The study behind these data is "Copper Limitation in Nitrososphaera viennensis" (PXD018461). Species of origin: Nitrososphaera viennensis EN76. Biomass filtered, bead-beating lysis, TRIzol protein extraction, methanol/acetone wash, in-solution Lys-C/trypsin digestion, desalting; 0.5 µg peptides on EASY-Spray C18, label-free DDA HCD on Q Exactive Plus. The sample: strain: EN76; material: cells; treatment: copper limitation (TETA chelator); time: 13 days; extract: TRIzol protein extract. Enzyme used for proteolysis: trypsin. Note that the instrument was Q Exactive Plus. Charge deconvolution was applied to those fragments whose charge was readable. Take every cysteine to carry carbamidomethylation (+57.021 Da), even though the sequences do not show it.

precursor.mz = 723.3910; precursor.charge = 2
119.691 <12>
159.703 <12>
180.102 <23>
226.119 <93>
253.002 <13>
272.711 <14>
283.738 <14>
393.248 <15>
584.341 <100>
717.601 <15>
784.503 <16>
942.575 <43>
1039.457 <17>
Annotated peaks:
int. PQ: 226.119
y11^2+: 584.341
y7: 784.503
y9: 942.575
Sequence: YDPQSATGKLPLR (highly likely)
Modifications: none | Chemical formula: C64H104N18O20 | Error: +0.0 ppm | Bonds covered: 3 of 12 | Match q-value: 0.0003 | Taxon: Nitrososphaera viennensis